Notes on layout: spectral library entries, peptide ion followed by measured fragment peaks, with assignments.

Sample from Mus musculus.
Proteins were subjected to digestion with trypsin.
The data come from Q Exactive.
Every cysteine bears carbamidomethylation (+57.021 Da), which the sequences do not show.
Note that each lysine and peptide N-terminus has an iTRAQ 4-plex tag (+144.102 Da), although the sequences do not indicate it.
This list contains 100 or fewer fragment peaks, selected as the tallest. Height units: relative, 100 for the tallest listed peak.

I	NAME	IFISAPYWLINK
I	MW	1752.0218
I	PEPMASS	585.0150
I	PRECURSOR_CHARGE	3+
| m/z | 相対強度 | 帰属 |
| --- | --- | --- |
| 101.071 | 2 |  |
| 102.055 | 3 |  |
| 106.072 | 2 |  |
| 110.071 | 15 |  |
| 118.664 | 3 |  |
| 120.081 | 26 | imm F |
| 122.558 | 2 |  |
| 130.065 | 9 |  |
| 136.076 | 12 | imm Y |
| 143.081 | 3 |  |
| 143.436 | 3 |  |
| 145.108 | 27 | tag ion |
| 157.134 | 4 |  |
| 159.091 | 52 | imm W |
| 162.134 | 4 |  |
| 163.118 | 7 |  |
| 171.112 | 3 |  |
| 175.119 | 9 |  |
| 175.849 | 4 |  |
| 176.948 | 3 |  |
| 180.063 | 6 |  |
| 181.867 | 3 |  |
| 183.149 | 13 |  |
| 184.073 | 5 |  |
| 185.398 | 3 |  |
| 199.107 | 3 |  |
| 211.144 | 14 |  |
| 216.182 | 5 |  |
| 228.182 | 6 |  |
| 243.095 | 4 |  |
| 244.178 | 4 |  |
| 255.146 | 6 |  |
| 258.192 | 7 | b1 |
| 269.160 | 6 |  |
| 291.214 | 30 | y1 |
| 338.201 | 6 |  |
| 357.262 | 8 |  |
| 362.251 | 4 |  |
| 369.226 | 11 |  |
| 374.158 | 20 |  |
| 374.252 | 14 |  |
| 388.230 | 4 | y2-NH3 |
| 402.247 | 7 |  |
| 405.259 | 27 | b2 |
| 428.761 | 11 |  |
| 439.247 | 5 |  |
| 440.263 | 7 |  |
| 442.761 | 29 |  |
| 453.199 | 5 |  |
| 471.210 | 100 |  |
| 471.305 | 27 |  |
| 476.261 | 17 |  |
| 477.295 | 10 |  |
| 478.296 | 12 |  |
| 487.340 | 5 |  |
| 491.801 | 10 |  |
| 492.294 | 14 |  |
| 510.283 | 16 |  |
| 518.343 | 29 | b3 |
| 527.818 | 5 |  |
| 537.315 | 15 |  |
| 543.328 | 6 |  |
| 546.338 | 5 |  |
| 587.367 | 14 | b4-H2O |
| 605.376 | 5 | b4 |
| 613.317 | 6 |  |
| 614.362 | 22 |  |
| 619.322 | 4 |  |
| 623.369 | 14 |  |
| 631.425 | 11 | y4 |
| 633.409 | 5 |  |
| 658.404 | 19 | b5-H2O |
| 675.388 | 4 |  |
| 676.416 | 15 | b5 |
| 707.418 | 12 |  |
| 713.432 | 16 |  |
| 727.406 | 4 |  |
| 813.430 | 11 |  |
| 817.494 | 4 | y5 |
| 825.519 | 4 |  |
| 826.516 | 10 |  |
| 884.519 | 4 |  |
| 911.480 | 5 |  |
| 913.466 | 4 |  |
| 917.552 | 4 |  |
| 926.524 | 7 |  |
| 1024.564 | 14 |  |
| 1069.164 | 4 |  |
| 1238.623 | 5 |  |
Certainty: very high, 99%

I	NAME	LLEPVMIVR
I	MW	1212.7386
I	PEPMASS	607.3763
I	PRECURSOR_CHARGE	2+
| m/z | 相対強度 | 帰属 |
| --- | --- | --- |
| 102.055 | 5 | imm E |
| 104.053 | 2 | imm M |
| 110.071 | 9 |  |
| 120.081 | 12 |  |
| 136.076 | 14 |  |
| 145.108 | 86 | tag ion |
| 149.617 | 2 |  |
| 149.639 | 2 |  |
| 158.092 | 6 | y1-NH3 |
| 159.092 | 4 |  |
| 163.119 | 2 |  |
| 169.134 | 5 |  |
| 175.119 | 34 | y1 |
| 183.149 | 2 |  |
| 187.144 | 4 |  |
| 197.129 | 9 |  |
| 198.076 | 2 |  |
| 201.069 | 2 |  |
| 213.087 | 3 |  |
| 213.160 | 2 |  |
| 216.146 | 3 |  |
| 228.182 | 5 |  |
| 229.064 | 6 |  |
| 230.198 | 43 | a1 |
| 237.123 | 4 |  |
| 238.118 | 3 |  |
| 241.082 | 2 |  |
| 243.134 | 3 |  |
| 245.131 | 2 |  |
| 246.156 | 3 |  |
| 256.177 | 4 | y2-H2O |
| 257.161 | 5 | y2-NH3 |
| 258.193 | 100 | b1 |
| 265.118 | 5 |  |
| 274.187 | 4 | y2 |
| 276.150 | 3 |  |
| 278.175 | 2 |  |
| 291.215 | 18 |  |
| 324.167 | 3 |  |
| 328.134 | 2 |  |
| 328.168 | 14 | internal PVM |
| 335.170 | 2 |  |
| 359.241 | 2 |  |
| 363.204 | 2 |  |
| 370.244 | 2 | y3-NH3 |
| 371.278 | 9 | b2 |
| 386.252 | 4 |  |
| 387.273 | 3 | y3 |
| 393.262 | 10 |  |
| 402.210 | 5 |  |
| 402.247 | 5 |  |
| 413.258 | 4 |  |
| 420.253 | 4 |  |
| 421.257 | 45 |  |
| 439.200 | 3 |  |
| 439.259 | 2 |  |
| 441.253 | 8 | internal PVMI |
| 462.228 | 3 |  |
| 472.325 | 5 | a3 |
| 476.300 | 4 |  |
| 478.278 | 24 |  |
| 478.315 | 6 |  |
| 494.310 | 19 |  |
| 500.320 | 22 | b3 |
| 501.284 | 3 | y4-NH3 |
| 504.294 | 97 |  |
| 507.291 | 8 |  |
| 518.312 | 3 | y4 |
| 521.323 | 2 |  |
| 522.305 | 40 |  |
| 540.322 | 2 | internal PVMIV |
| 545.305 | 3 |  |
| 570.295 | 3 |  |
| 574.260 | 3 |  |
| 581.303 | 5 |  |
| 589.383 | 6 |  |
| 597.375 | 3 | b4 |
| 609.298 | 11 |  |
| 617.379 | 4 | y5 |
| 636.331 | 2 |  |
| 645.297 | 3 |  |
| 683.380 | 3 |  |
| 692.372 | 5 |  |
| 696.444 | 10 | b5 |
| 697.399 | 5 |  |
| 714.433 | 78 | y6 |
| 722.381 | 3 |  |
| 750.452 | 3 |  |
| 751.453 | 3 |  |
| 825.466 | 6 | y7-H2O |
| 827.483 | 6 | b6 |
| 843.476 | 23 | y7 |
| 856.421 | 2 |  |
| 867.395 | 3 |  |
| 956.560 | 49 | y8 |
| 962.531 | 3 |  |
| 963.531 | 4 |  |
| 1004.565 | 3 |  |
| 1069.644 | 58 |  |
| 1070.547 | 3 |  |
Certainty: very high, 99%